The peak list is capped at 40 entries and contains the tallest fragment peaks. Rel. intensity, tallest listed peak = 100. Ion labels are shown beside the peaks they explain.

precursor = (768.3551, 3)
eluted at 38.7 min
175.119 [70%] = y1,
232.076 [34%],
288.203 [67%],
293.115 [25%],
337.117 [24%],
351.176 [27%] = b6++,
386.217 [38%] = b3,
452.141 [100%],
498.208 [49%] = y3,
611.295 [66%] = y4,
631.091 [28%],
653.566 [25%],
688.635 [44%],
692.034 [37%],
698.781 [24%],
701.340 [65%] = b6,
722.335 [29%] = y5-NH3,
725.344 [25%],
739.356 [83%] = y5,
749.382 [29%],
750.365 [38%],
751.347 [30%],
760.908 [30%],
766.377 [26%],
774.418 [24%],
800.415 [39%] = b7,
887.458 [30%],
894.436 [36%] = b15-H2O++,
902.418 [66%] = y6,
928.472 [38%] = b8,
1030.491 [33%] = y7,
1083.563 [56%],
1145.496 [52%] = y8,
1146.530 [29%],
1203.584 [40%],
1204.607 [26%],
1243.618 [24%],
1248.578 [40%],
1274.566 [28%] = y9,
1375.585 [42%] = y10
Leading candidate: TQRPAM[Oxidation]VQTEDQYQLC[Carbamidomethyl]YR, probability 0.99
Modifications: oxidation on M6 and carbamidomethylation on C16
Precursor error: -1.6 ppm
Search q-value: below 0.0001
Precursor neutral mass: 2302.043 Da

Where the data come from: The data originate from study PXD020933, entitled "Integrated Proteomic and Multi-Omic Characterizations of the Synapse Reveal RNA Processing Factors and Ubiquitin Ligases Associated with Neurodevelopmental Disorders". The study's record names Homo sapiens and Mus musculus. Experimental condition: strain: hiPSC-derived induced neurons; material: induced neurons; time: 3 weeks; extract: postsynaptic density fraction. Protease for the digest: trypsin. Instrument: Q Exactive (fragmentation by HCD).